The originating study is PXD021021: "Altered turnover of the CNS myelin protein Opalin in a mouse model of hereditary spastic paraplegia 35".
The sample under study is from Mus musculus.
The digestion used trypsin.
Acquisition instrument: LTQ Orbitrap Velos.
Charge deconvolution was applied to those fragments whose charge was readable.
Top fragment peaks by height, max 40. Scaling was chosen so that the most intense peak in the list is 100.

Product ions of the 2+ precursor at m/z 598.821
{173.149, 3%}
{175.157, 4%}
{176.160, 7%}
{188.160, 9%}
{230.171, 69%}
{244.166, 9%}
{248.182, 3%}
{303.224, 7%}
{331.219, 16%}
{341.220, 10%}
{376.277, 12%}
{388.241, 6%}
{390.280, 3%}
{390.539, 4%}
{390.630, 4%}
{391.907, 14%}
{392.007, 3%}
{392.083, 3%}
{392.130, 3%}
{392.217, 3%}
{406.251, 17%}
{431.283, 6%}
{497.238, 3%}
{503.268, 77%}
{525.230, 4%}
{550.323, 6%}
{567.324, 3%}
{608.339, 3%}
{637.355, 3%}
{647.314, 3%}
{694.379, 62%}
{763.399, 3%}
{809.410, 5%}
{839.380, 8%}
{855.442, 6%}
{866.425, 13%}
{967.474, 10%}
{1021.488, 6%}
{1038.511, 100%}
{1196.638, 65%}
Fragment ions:
- y1 +K[TMT6plex], 376.28
- y2 +C[Propionamide], 550.32
- y3 +S, 637.36
- y4 +G, 694.38
- y5 +D, 809.41
- y6 +G, 866.43
- b1 +[TMT6plex]-T, 331.22
- b2 +G, 388.24
- b3 +D, 503.27
- a1, 303.22
- precursor, 1196.64
- cleaved tag, 230.17
Sequence: [TMT6plex]-TGDGSC[Propionamide]K[TMT6plex] 99%
Formula: C43[13C]8H87N11[15N]2O17S
Observed mass: 1195.627 Da
Residues whose order the peaks leave open: none